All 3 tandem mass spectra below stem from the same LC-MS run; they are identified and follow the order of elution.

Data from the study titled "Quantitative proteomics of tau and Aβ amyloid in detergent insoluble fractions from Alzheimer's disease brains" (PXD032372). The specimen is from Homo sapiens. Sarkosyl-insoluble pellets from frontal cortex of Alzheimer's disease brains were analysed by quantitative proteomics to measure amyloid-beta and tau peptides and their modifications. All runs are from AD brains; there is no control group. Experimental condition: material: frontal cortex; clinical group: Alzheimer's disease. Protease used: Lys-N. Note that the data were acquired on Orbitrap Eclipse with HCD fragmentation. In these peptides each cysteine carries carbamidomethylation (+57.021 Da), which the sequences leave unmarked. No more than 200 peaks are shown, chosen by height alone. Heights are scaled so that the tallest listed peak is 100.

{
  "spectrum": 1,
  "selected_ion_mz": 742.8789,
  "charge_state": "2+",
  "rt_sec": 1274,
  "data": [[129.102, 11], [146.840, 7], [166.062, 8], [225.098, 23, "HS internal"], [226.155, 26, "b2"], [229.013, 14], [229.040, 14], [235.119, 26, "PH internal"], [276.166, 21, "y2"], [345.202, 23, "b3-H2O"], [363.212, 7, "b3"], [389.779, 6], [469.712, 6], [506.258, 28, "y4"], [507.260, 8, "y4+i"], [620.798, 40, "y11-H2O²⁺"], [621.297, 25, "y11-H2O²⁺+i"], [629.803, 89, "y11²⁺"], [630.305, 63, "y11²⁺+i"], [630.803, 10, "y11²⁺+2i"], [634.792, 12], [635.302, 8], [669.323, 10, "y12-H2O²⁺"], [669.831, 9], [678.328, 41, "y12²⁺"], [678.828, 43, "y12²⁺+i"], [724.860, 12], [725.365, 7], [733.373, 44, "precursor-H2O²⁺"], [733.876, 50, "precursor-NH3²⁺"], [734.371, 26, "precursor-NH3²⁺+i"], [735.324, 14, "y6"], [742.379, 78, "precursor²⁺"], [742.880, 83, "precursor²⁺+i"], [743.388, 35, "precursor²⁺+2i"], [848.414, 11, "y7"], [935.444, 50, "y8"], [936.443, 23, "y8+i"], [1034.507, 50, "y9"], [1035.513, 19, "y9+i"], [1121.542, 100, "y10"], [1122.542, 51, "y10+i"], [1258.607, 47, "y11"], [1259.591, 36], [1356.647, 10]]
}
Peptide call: KPHSVSLNDTETR with an M+1 precursor
Match confidence: almost certain
Mods: none | Intensity explained: 88% | Order not fixed by the main ion series: N8-D9, T10-E11, T12-R13

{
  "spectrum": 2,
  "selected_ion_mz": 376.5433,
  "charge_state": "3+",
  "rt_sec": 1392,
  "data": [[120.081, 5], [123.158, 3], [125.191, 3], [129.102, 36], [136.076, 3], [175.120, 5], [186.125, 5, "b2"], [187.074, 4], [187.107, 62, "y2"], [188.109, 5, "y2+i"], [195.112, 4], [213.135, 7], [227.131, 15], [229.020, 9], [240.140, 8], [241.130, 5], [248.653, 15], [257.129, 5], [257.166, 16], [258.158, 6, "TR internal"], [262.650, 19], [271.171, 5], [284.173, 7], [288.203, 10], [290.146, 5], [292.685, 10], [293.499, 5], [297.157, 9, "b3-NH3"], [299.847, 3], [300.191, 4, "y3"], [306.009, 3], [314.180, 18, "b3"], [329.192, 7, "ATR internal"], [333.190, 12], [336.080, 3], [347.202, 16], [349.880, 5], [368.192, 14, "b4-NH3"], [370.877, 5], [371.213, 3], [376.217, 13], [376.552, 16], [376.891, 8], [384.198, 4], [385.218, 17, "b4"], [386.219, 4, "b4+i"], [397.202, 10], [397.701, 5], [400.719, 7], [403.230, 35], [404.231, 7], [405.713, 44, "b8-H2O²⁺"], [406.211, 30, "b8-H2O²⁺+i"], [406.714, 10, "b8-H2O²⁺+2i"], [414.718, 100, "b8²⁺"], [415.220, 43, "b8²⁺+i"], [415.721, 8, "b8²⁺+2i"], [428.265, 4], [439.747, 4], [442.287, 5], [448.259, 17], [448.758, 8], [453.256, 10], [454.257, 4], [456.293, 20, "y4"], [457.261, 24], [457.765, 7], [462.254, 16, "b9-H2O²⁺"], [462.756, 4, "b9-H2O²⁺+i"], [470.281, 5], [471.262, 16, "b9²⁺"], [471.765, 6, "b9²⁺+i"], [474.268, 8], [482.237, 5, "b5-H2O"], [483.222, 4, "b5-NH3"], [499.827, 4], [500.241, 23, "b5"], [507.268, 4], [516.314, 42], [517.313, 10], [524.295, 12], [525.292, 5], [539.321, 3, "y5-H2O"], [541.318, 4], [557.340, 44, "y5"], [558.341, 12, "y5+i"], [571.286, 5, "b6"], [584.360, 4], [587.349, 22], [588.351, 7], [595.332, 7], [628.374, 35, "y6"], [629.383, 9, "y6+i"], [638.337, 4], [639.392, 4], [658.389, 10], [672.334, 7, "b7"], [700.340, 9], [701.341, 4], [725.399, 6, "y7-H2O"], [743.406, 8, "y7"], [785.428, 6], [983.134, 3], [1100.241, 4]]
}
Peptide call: KGQAN(deam)ATRIPA
Match confidence: almost certain
Mods: deamidation on N5 | Intensity explained: 49% | Order not fixed by the main ion series: K1-G2, P10-A11

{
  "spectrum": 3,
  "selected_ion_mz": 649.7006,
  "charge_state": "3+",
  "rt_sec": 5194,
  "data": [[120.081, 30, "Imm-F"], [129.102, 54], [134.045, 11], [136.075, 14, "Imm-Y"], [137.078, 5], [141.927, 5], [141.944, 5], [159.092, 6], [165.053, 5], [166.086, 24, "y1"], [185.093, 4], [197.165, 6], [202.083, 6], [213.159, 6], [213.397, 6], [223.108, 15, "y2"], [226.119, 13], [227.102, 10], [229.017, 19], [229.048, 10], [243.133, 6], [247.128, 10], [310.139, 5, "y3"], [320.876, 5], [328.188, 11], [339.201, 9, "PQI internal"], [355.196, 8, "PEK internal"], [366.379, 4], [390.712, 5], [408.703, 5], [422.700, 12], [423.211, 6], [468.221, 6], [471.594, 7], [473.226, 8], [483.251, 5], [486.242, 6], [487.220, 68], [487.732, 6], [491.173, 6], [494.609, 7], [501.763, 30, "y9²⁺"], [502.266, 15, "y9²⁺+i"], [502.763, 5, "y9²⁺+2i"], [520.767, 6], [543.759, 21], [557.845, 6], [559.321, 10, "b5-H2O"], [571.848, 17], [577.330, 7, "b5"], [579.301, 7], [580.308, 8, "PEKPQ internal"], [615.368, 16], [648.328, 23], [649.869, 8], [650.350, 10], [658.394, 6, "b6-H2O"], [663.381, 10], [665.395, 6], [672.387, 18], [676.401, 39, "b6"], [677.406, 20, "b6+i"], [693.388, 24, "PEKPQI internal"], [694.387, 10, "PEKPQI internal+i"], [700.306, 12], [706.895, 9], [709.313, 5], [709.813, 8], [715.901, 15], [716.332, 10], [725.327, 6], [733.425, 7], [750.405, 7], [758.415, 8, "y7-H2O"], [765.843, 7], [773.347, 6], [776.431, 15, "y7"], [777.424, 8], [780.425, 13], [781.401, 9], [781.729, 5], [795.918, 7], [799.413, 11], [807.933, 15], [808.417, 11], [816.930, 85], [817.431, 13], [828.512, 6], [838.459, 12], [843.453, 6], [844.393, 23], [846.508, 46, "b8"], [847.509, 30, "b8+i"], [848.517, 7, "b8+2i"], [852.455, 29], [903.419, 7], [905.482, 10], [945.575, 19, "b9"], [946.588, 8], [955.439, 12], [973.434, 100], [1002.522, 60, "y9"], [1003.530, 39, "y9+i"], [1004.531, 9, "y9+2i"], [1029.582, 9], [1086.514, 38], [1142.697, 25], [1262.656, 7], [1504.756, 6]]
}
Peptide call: KAYLTVLGVPEKPQISGF
Match confidence: almost certain
Mods: none | Intensity explained: 32% | Order not fixed by the main ion series: K1-T5, L7-G8, P10-E11, K12-I15